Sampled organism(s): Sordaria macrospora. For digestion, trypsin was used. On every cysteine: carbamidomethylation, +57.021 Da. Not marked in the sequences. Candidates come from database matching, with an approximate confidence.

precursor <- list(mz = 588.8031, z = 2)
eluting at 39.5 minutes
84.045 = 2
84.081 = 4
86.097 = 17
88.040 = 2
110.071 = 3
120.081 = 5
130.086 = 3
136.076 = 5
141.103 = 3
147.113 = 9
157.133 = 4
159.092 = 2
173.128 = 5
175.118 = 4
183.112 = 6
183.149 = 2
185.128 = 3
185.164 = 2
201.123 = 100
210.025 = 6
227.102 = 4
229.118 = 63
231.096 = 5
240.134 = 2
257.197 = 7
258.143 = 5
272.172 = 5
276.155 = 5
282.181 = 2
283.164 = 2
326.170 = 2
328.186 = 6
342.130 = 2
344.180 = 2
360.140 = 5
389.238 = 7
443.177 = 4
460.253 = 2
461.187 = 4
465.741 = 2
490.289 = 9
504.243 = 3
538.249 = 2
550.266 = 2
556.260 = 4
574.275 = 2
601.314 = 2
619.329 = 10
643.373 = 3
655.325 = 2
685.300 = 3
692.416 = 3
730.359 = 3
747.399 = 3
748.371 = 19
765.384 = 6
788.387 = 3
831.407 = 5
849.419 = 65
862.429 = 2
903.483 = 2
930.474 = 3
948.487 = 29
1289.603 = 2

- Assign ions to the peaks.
  E-H2O immonium (84.045); K-NH3 immonium (84.081); L/I immonium (86.097); a1+ (88.040); y1-NH3+ (130.086); y1+ (147.113); a2+ (201.123); b2+ (229.118); internal-TE (231.096); y2-H2O+ (258.143); y2+ (276.155); internal-ETL-H2O (326.170); b3+ (328.186); internal-TEE-H2O (342.130); internal-ETL (344.180); internal-TEE (360.140); y3+ (389.238); internal-TEET (461.187); y8-H2O++ (465.741); y4+ (490.289); y5-H2O+ (601.314); y5+ (619.329); y6-H2O+ (730.359); y6+ (748.371); y7-H2O+ (831.407); y7+ (849.419); y8-H2O+ (930.474); y8+ (948.487)

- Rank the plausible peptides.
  {"N(+0.98)LVTEETLEK": 0.98}

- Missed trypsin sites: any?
  The peptide contains none.

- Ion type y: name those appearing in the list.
  y1, y2, y3, y4, y5, y6, y7 and y8.

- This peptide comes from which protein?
  Glucose-6-phosphate isomerase (SMACR_00816, A0A8S9A3C7), residues 67 to 76.